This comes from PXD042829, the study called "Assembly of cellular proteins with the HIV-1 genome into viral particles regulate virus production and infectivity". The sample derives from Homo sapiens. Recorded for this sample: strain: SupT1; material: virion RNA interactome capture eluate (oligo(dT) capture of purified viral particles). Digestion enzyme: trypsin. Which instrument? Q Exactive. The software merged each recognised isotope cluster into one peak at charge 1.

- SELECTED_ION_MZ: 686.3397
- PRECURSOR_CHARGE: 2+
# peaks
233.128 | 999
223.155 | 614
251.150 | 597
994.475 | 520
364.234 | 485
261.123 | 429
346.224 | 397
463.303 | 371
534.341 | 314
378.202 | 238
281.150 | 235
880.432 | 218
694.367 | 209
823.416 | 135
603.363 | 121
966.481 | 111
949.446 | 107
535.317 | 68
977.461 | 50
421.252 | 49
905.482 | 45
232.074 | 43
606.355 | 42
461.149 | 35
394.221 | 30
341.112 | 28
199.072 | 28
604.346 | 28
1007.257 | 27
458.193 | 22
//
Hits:
1. HIIVAC(+57.02)EGNPYV [99%]
Molecular formula: C61H94N16O18S | Calculated mass: 1370.6653 Da | Precursor mass error: -0.3 ppm | Explained intensity: 90% | Backbone bonds with an ion: 9 of 11 | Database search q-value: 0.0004 | Measured neutral mass: 1370.665 Da | Cleavage: one end was not made by the enzyme
Matched peaks:
- 281.150: y2
- 378.202: y3
- 251.150: b2
- 364.234: b3
- 463.303: b4
- 534.341: b5
- 694.367: b6
- 823.416: b7
- 880.432: b8
- 994.475: b9
- 346.224: b3-H2O
- 977.461: b9-NH3
- 223.155: a2
- 966.481: a9
- 232.074: int AC(+57.02)
- 233.128: int PY-CO
- 261.123: int PY